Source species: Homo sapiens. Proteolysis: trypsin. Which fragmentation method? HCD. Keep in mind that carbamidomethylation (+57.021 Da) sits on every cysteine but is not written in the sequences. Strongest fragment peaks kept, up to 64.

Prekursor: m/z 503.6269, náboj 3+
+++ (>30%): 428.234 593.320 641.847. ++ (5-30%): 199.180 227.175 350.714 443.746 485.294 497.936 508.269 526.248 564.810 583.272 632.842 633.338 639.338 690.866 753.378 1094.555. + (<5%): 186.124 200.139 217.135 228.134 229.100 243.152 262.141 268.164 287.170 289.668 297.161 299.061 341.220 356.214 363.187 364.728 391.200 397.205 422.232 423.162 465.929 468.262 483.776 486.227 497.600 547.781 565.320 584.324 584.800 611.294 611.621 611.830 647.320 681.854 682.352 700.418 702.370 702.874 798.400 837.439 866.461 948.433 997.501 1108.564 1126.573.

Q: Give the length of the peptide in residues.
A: 14 residues.

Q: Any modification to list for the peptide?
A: None.

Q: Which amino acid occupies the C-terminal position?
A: Arginine, written R.

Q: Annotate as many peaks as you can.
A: a2 at 199.18 | b2 at 227.18 | y4 2+ at 243.15 | internal LPG at 268.16 | y6 2+ at 350.71 | internal PGLE at 397.21 | y12 3+ at 428.23 | y8 2+ at 443.75 | y13 3+ at 465.93 | y4 at 485.29 | y9 2+ at 508.27 | y10 2+ at 564.81 | internal PGLEAD at 583.27 | y11 2+ at 593.32 | y12-H2O 2+ at 632.84 | y12-NH3 2+ at 633.34 | y12 2+ at 641.85 | y6 at 700.42

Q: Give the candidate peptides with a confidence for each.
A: LLPGLEADSKPGRR
Posterior probability: 99%
Could also be: none found